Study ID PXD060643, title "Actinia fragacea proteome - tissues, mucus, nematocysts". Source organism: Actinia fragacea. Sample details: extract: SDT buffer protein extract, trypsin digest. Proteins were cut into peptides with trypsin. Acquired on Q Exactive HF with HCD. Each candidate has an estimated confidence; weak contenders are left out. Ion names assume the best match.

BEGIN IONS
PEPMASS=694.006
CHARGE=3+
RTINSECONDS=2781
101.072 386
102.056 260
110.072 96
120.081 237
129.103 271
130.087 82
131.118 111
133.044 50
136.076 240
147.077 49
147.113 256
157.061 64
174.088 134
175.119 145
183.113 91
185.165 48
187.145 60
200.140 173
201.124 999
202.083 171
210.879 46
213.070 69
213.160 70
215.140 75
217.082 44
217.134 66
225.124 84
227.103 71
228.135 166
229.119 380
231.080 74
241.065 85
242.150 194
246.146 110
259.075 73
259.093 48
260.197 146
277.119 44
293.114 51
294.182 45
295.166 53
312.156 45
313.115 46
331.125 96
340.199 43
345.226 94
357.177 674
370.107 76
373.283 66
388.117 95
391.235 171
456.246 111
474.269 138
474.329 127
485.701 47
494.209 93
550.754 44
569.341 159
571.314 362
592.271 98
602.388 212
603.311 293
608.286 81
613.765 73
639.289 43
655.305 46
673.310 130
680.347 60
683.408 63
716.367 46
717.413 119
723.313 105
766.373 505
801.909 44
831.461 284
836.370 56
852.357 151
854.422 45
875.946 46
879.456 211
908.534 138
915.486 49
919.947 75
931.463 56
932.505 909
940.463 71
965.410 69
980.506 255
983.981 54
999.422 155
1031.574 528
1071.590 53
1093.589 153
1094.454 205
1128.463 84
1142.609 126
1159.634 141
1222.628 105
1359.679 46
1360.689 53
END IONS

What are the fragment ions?
175.12 [y1] | 345.23 [y3] | 474.27 [y4] | 603.31 [y5] | 766.37 [y6] | 879.46 [y7] | 980.51 [y8] | 1093.59 [y9] | 1222.63 [y10] | 1359.68 [y11] | 680.35 [y11 2+] | 801.91 [y13 2+] | 202.08 [b2] | 331.13 [b3] | 494.21 [b8 2+] | 550.75 [b9 2+] | 931.46 [y15-NH3 2+] | 313.12 [b3-H2O] | 485.70 [b8-NH3 2+] | 592.27 [b10-H2O 2+] | 174.09 [a2] | 102.06 [imm(E)] | 110.07 [imm(H)] | 120.08 [imm(F)] | 136.08 [imm(Y)] | 1360.69 [y11 M+1]

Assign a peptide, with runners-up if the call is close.
- NSEFDKHELTLYEEVAR	firm, 99%
Probably co-isolated: DIQVTNDGATILK [z=2] - 147.11 [y1] | 229.12 [b2] | 260.20 [y2] | 357.18 [b3] | 373.28 [y3] | 456.25 [b4] | 474.33 [y4] | 602.39 [y6] | 717.41 [y7] | 831.46 [y8] | 932.51 [y9] | 1031.57 [y10] | 1159.63 [y11]